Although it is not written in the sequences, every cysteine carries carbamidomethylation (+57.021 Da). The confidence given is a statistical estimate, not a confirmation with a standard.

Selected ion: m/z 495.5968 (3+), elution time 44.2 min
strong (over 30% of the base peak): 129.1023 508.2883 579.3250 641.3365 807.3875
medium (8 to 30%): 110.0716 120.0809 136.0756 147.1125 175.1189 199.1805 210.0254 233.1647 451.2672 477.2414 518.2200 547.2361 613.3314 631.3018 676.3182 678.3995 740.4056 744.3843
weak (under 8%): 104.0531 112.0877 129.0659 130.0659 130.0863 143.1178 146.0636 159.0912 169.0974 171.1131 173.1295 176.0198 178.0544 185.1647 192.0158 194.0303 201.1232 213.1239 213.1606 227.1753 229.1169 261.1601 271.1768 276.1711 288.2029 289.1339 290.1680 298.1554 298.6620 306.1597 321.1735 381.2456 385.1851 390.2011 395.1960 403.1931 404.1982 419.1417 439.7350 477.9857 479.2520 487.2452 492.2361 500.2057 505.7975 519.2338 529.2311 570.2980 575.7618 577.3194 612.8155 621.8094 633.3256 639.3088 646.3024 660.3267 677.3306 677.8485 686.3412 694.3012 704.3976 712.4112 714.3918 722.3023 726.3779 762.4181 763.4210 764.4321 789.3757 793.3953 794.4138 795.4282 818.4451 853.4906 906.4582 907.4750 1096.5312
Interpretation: IFKSDSEVAGYIR, very strong, 99%
Modified residues: none | Molecular formula: C67H105N17O21 | Share of listed intensity explained: 46% | Cleavages seen: 8 of 12 | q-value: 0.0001 | Source protein: Probable serine carboxypeptidase CPVL (CPVL, Q9H3G5) | Residues: 421-433 | Species: Homo sapiens | Observed mass: 1483.769 Da | Residues the ladder does not order: I1-F2, S4-E7
Interpreted peaks:
- y1 +R, 175.1189
- y2 +I, 288.2029
- y3 +Y, 451.2672
- y4 +G, 508.2883
- y5 +A, 579.3250
- y5++, 290.1680
- y6 +V, 678.3995
- y10, 1096.5312
- y11++ +K, 612.8155
- b2 +IF, 261.1601
- b7, 807.3875
- b7++, 404.1982
- b8 +V, 906.4582
- y2-NH3, 271.1768
- b7-H2O, 789.3757
- b7-H2O++, 395.1960
- a2, 233.1647
- int AG, 129.0659
- int VA-CO, 143.1178
- int VA, 171.1131
- int EV-CO, 201.1232
- int EV, 229.1169
- int FK, 276.1711
- int SDSE, 419.1417
- Imm-R-NH3, 112.0877
- Imm-F, 120.0809
- Imm-Y, 136.0756

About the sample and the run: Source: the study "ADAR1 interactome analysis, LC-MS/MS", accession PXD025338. Source organism: Homo sapiens. Conditions of this sample: strain: HEK-293T; material: cells. The proteins underwent trypsin digestion. Spectra from Q Exactive, fragmentation method HCD.